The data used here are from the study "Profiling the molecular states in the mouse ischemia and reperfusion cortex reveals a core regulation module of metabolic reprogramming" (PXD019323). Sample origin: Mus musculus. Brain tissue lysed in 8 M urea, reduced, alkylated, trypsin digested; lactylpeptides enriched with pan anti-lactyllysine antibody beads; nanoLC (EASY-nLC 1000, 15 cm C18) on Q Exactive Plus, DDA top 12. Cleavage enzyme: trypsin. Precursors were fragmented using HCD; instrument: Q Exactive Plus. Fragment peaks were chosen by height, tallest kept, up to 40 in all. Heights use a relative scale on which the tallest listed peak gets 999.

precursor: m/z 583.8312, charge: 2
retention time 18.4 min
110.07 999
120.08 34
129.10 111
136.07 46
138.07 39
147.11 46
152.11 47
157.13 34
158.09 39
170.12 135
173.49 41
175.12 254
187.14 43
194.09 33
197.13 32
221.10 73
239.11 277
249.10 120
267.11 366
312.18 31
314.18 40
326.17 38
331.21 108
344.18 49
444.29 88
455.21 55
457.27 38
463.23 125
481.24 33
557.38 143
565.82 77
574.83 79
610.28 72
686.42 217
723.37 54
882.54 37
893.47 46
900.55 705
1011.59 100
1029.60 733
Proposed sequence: HEK[+86.0368]ELLGVR
Est. probability: 90%
Other candidates: none
PTMs: hydroxyisobutyrylation on K3; Monoisotopic mass: 1165.6455 Da; Precursor error: +2.0 ppm; Backbone bonds with an ion: 8 of 8; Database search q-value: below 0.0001; From protein: GRIP1-associated protein 1 (Gripap1, Q8VD04); Observed mass: 1165.648 Da
Fragment ions:
H immonium 110.07
y1-17 158.09
y1 175.12
a2 239.11
b2-18 249.10
b2 267.11
y3-17 314.18
internal-EK[+86.0368]-18 326.17
y3 331.21
internal-EK[+86.0368] 344.18
y4 444.29
internal-K[+86.0368]EL 457.27
b3-18 463.23
b3 481.24
y5 557.38
precursor-18^2 574.83
b4 610.28
y6 686.42
b5 723.37
y7-18 882.54
b7 893.47
y7 900.55
y8-18 1011.59
y8 1029.60